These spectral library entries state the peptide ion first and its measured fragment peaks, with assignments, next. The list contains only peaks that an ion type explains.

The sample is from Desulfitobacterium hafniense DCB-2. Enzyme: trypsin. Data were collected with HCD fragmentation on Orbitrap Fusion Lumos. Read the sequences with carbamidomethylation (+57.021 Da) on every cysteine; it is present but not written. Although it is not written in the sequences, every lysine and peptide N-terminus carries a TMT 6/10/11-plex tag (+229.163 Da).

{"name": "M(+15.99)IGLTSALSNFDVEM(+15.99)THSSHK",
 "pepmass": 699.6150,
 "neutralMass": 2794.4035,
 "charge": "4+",
 "MZ": [547.317,687.405,376.280,919.521,660.401,824.466,830.473,850.423,600.373,513.340,676.349,925.513,230.172,596.403,855.522,1008.553,848.484,901.509,784.484,761.450,483.318,377.209,202.084,463.261,697.451,120.082,650.831,743.439,592.296,412.738,1137.599,464.181,708.348,601.301,490.297,618.835,882.424,110.072,262.121,1351.693,1032.602,806.906,215.104,234.126,838.909,272.163,201.125,263.105,173.130,183.114],
 "y": [100,96,88,87,71,67,63,56,56,55,51,49,44,43,43,39,37,31,29,28,28,27,27,27,25,24,23,22,21,21,21,19,19,18,18,18,17,16,16,15,15,14,14,14,13,11,11,11,10,9],
 "annotation": ["b3+","y4+","y1+","b7+","b4+","y5+","b6-H2O+","y13-CH4SO++","y3+","y2+","y10-CH4SO++","y6+","intact tag","b4-CH4SO+","b7-CH4SO+","y7-CH4SO+","b6+","b7-H2O+","b6-CH4SO+","b5+","b3-CH4SO+","b1+","internal SN","y6++","b5-CH4SO+","immonium F","y9++","b5-H2O+","y8-H2O++","y5++","y8-CH4SO+","internal SNFD","y10++","y8++","b2+","y9-CH4SO++","y13++","immonium H","internal NF","y10-CH4SO+","b8+","y12-CH4SO++","internal DV","internal NF-CO","y12++","internal GLT","internal LS","internal FD","internal LS-CO","internal LS-H2O"]}
Est. probability: 0.99

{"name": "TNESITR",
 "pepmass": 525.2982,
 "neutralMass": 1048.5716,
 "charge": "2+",
 "MZ": [661.341,175.121,574.308,774.426,230.172,476.287,259.142,643.330,158.094,516.293,746.431,719.373,445.265,633.346,546.314,875.472,331.221,276.169,244.095,605.330,756.414,112.088,303.226,857.462,516.788,702.347,313.117,215.141,389.254,372.227,173.130,331.128,201.125,847.483,216.100,226.085,458.276,157.110,427.253,102.056],
 "y": [100,89,59,44,38,37,36,25,24,23,23,20,19,19,17,16,14,12,11,9,8,8,7,7,6,5,5,5,5,4,4,4,4,3,3,3,3,2,2,2],
 "annotation": ["b4+","y1+","b3+","b5+","intact tag","y4+","y2-NH3+","b4-H2O+","y1-NH3+","p-H2O++","a5+","y6+","b2+","a4+","a3+","b6+","b1+","y2+","internal NE","y5+","b5-H2O+","immonium R-NH3","a1+","b6-H2O+","p-NH3++","y6-NH3+","internal NES-H2O","internal IT","y3+","y3-NH3+","internal SI-CO","internal NES","internal SI","a6+","internal NE-CO","internal NE-H2O","y4-H2O+","y1-H2O+","b2-H2O+","immonium E"]}
Est. probability: 0.99

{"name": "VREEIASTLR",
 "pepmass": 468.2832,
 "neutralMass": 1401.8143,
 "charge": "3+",
 "MZ": [175.121,547.325,158.094,230.172,726.405,597.361,372.220,660.411,476.287,507.798,102.056,243.176,498.791,918.501,112.088,549.316,271.179,329.241,389.255,1057.575,464.280,242.116,839.491,288.206,301.246,771.437,260.127,302.175],
 "y": [100,47,46,43,39,28,26,26,23,23,16,16,14,12,11,10,10,10,9,9,9,8,8,7,7,7,7,7],
 "annotation": ["y1+","y5+","y1-NH3+","intact tag","b4-NH3+","b3-NH3+","b4++","y6+","y4+","b7++","immonium E","b2++","b7-H2O++","y8+","immonium R-NH3","b8-H2O++","y2-NH3+","b1+","y3+","y9-NH3+","b6++","internal AST-H2O","b5-NH3+","y2+","a1+","y7-H2O+","internal AST","internal STL"]}
Est. probability: 0.99